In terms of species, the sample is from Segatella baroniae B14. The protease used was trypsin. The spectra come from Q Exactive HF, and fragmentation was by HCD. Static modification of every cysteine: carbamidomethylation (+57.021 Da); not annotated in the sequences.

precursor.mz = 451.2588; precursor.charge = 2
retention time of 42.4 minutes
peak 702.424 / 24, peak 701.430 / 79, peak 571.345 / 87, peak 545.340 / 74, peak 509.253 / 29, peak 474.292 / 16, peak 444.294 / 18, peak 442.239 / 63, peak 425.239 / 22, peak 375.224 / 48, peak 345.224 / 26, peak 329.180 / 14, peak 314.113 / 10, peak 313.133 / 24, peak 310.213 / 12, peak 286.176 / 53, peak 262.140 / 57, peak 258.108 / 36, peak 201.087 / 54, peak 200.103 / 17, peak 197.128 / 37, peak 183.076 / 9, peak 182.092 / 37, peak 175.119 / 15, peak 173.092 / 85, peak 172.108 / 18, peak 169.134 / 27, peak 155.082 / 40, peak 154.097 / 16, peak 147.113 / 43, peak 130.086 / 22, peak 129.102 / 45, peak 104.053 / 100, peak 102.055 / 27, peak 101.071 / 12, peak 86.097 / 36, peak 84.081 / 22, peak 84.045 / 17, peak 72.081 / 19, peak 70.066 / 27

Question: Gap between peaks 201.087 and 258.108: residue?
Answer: A gap of 57.021 fits glycine (G), residue mass 57.021.

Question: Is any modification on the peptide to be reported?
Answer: No, none to report.

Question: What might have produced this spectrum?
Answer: AEGVTVGIR
Match probability: 99%

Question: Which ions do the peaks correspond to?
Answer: a2 at 173.092, y7 at 701.430, y5 at 545.340, b2 at 201.087, imm L/I at 86.097, b3 at 258.108, imm E at 102.055, y3 at 345.224, imm V at 72.081, y4 at 444.294, imm E-H2O at 84.045, y1 at 175.119, b2-H2O at 183.076

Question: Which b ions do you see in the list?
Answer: b2 and b3.